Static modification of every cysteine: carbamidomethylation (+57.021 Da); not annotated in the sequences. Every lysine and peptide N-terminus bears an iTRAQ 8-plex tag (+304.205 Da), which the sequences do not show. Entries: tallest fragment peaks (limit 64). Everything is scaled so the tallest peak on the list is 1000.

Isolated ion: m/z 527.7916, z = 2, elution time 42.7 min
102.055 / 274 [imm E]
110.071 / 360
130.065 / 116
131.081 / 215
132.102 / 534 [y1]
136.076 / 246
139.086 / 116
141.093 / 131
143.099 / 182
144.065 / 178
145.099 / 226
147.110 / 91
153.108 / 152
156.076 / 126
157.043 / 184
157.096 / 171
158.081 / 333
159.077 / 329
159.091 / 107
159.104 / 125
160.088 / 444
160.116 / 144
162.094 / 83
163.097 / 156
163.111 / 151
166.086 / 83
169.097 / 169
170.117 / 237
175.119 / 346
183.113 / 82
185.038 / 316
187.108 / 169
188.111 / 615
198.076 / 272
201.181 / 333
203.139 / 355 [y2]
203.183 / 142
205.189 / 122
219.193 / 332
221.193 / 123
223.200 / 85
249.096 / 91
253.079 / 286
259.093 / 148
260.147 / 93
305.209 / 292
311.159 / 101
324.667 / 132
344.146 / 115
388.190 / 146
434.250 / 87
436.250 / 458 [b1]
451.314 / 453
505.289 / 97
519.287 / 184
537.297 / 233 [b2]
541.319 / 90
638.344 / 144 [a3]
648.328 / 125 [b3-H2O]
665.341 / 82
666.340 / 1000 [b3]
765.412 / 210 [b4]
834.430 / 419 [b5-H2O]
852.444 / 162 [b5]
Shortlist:
- MTEVSAL - 0.99
Formula: C38[13C]7H79N10[15N]O15S | Matched intensity: 28% | Bonds covered: 6 of 6 | Precursor neutral mass: 1053.569 Da | Specificity: one end was not made by the enzyme | Order taken from the database: none

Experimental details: The sample was taken from Penaeus vannamei. Hepatopancreas protein extraction, iTRAQ labelling of pooled subgroups (3 per group), LC-MS/MS on a Q Exactive HF. Experimental condition: material: hepatopancreas; treatment: white spot syndrome virus infection; time: 12 h post infection. The peptides result from digestion with trypsin. The spectra were recorded on Q Exactive HF.